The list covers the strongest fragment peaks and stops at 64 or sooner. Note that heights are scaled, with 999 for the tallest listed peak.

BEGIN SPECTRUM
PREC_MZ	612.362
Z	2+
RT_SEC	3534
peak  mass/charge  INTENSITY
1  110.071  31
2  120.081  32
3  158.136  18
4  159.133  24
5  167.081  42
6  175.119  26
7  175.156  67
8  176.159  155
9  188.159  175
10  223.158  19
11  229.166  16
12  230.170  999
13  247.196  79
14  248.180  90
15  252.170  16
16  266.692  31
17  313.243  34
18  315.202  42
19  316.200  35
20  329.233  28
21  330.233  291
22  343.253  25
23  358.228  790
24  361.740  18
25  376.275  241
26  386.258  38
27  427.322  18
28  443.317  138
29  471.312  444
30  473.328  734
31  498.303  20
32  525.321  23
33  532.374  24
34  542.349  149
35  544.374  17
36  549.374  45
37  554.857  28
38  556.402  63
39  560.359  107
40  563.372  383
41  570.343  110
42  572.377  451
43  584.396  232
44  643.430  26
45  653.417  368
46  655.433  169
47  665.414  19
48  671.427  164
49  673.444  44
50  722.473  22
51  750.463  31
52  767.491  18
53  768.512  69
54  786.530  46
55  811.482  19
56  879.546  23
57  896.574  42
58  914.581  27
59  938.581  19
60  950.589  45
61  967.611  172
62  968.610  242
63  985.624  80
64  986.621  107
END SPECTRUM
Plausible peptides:
1. [TMT6plex]-AGLIPS[Phospho]K[TMT6plex] (confidence 0.55)
2. [TMT6plex]-AGLIS[Phospho]PK[TMT6plex] (confidence 0.40)
The peaks leave doubt about the order of one residue pair.
Precursor neutral mass: 1222.709 Da
Ion assignments, taking the likeliest candidate: 230.170 = tag ion | 330.233 = a2 | 358.228 = b2 | 376.275 = y1 | 443.317 = a3 | 471.312 = b3 | 542.349 = y3-H3PO4 | 556.402 = a4 | 563.372 = prec-H3PO4²⁺ | 584.396 = b4 | 655.433 = y4-H3PO4 | 750.463 = b6-H3PO4 | 768.512 = y5-H3PO4

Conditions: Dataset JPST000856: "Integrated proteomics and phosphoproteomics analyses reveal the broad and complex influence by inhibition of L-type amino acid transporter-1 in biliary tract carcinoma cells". The analysed material came from Homo sapiens. Sample conditions: strain: KKU-213; material: biliary tract cancer cells; extract: IMAC phosphopeptide enrichment. Protein cleavage by trypsin. Measurements were performed with Q Exactive as the instrument.